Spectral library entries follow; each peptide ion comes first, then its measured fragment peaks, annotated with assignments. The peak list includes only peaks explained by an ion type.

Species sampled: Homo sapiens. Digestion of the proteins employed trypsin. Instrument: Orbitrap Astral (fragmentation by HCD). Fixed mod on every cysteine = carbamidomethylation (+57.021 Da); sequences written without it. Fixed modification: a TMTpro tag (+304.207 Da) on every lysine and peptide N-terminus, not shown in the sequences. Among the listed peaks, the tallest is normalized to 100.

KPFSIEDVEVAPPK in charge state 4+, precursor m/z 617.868
1. m/z=229.118 intensity=5 label=VE internal
2. m/z=274.690 intensity=29 label=y2++
3. m/z=323.215 intensity=36 label=y3++
4. m/z=369.266 intensity=5 label=b1++
5. m/z=451.320 intensity=38 label=y1
6. m/z=491.323 intensity=18 label=b3++
7. m/z=534.835 intensity=12 label=b4++
8. m/z=548.370 intensity=40 label=y2
9. m/z=591.378 intensity=15 label=b5++
10. m/z=645.425 intensity=67 label=y3
11. m/z=655.898 intensity=21 label=b6++
12. m/z=713.411 intensity=100 label=b7++
13. m/z=737.520 intensity=10 label=b1
14. m/z=762.943 intensity=37 label=b8++
15. m/z=818.464 intensity=7 label=b9-H2O++
16. m/z=827.466 intensity=60 label=b9++
17. m/z=912.518 intensity=28 label=b11++
18. m/z=1269.703 intensity=12 label=y9-H2O
Est. probability: 0.99

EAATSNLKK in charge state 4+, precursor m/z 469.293
1. m/z=202.083 intensity=11 label=SN internal
2. m/z=305.214 intensity=41 label=intact tag
3. m/z=434.255 intensity=38 label=b1
4. m/z=442.314 intensity=100 label=y2++
5. m/z=451.319 intensity=98 label=y1
6. m/z=465.039 intensity=13 label=p-NH3++++
7. m/z=477.300 intensity=9 label=a2
8. m/z=498.856 intensity=22 label=y3++
9. m/z=505.292 intensity=81 label=b2
10. m/z=548.334 intensity=8 label=a3
11. m/z=555.879 intensity=33 label=y4++
12. m/z=576.329 intensity=93 label=b3
13. m/z=590.880 intensity=7 label=y5-NH3++
14. m/z=599.396 intensity=9 label=y5++
15. m/z=625.384 intensity=4 label=p+++
16. m/z=659.365 intensity=10 label=b4-H2O
17. m/z=677.375 intensity=19 label=b4
18. m/z=746.400 intensity=13 label=b5-H2O
19. m/z=764.412 intensity=9 label=b5
20. m/z=860.443 intensity=4 label=b6-H2O
21. m/z=878.451 intensity=17 label=b6
Est. probability: 0.99